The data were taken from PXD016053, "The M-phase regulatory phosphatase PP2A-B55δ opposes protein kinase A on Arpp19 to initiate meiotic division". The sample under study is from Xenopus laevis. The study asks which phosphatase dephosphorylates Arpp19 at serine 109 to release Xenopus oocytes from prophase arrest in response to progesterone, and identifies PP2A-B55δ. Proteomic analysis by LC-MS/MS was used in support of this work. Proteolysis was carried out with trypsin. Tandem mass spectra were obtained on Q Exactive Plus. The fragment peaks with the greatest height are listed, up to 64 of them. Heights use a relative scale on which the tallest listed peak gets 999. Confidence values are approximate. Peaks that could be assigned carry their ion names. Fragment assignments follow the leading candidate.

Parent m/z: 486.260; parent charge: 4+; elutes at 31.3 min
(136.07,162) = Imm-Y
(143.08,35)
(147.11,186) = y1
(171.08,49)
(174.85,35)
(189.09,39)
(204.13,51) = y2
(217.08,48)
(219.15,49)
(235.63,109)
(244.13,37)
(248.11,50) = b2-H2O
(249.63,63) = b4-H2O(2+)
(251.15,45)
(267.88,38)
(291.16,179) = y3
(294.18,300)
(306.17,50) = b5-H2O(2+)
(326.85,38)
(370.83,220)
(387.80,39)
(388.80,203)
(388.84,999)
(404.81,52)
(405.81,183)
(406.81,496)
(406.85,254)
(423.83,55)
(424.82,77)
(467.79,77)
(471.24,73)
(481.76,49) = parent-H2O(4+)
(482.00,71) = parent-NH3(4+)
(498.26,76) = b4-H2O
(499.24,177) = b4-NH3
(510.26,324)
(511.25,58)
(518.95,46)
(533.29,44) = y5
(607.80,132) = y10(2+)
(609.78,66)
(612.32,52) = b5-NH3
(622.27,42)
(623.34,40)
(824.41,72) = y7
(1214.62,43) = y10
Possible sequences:
1. QHLHLVFDKYQEISGK (0.90)
Modifications: none; Chemical formula: C89H136N24O25; Theoretical neutral mass: 1941.0108 Da; Intensity explained: 26%; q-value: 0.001; Measured neutral mass: 1941.011 Da